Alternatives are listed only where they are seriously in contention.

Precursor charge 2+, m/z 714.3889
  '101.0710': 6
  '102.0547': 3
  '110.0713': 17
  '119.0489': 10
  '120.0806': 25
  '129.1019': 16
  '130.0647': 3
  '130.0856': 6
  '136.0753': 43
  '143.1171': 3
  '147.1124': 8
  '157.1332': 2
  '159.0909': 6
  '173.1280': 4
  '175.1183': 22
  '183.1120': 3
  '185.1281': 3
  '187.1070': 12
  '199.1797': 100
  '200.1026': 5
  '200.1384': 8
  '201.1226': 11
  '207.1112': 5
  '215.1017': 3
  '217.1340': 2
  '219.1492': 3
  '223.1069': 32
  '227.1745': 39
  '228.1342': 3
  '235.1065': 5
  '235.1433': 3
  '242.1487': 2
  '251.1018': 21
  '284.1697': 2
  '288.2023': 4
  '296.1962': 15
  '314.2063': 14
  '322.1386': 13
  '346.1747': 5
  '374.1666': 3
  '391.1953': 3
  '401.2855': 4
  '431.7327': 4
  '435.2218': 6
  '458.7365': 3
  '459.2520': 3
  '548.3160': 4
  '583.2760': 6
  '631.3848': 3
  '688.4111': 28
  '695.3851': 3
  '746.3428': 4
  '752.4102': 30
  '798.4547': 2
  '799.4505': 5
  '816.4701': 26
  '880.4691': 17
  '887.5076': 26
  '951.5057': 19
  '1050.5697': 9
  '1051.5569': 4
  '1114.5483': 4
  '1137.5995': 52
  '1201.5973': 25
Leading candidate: IISYAQGFM[Oxidation]LIR (prob. 0.99)
PTMs: oxidation on M9
Formula: C66H106N16O17S
Matched intensity: 76%
Precursor neutral mass: 1426.763 Da
Order not shown by the fragments: A5-Q6, F8-M9
Matched peaks: 101.0710 immonium Q | 120.0806 immonium F | 136.0753 immonium Y | 173.1280 int. IS-CO | 175.1183 y1 | 183.1120 int. IS-H2O | 199.1797 a2 | 200.1026 int. AQ | 201.1226 int. IS | 207.1112 int. YA-CO | 223.1069 int. SY-CO | 227.1745 b2 | 235.1065 int. YA | 251.1018 int. SY | 288.2023 y2 | 296.1962 b3-H2O | 314.2063 b3 | 322.1386 int. SYA | 401.2855 y3 | 435.2218 int. ISYA | 688.4111 y6-CH4SO | 695.3851 y5 | 752.4102 y6 | 816.4701 y7-CH4SO | 887.5076 y8-CH4SO | 951.5057 y8 | 1050.5697 y9-CH4SO | 1137.5995 y10-CH4SO | 1201.5973 y10

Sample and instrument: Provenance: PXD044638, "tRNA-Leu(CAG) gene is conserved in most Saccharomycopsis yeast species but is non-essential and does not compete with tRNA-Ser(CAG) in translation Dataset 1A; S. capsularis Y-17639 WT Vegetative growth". Sample source (organism): Saccharomycopsis capsularis. For digestion, trypsin was used. The instrument used was Q Exactive. These are deconvoluted peaks, so an ion of higher charge, the precursor included, can appear at its 1+ m/z.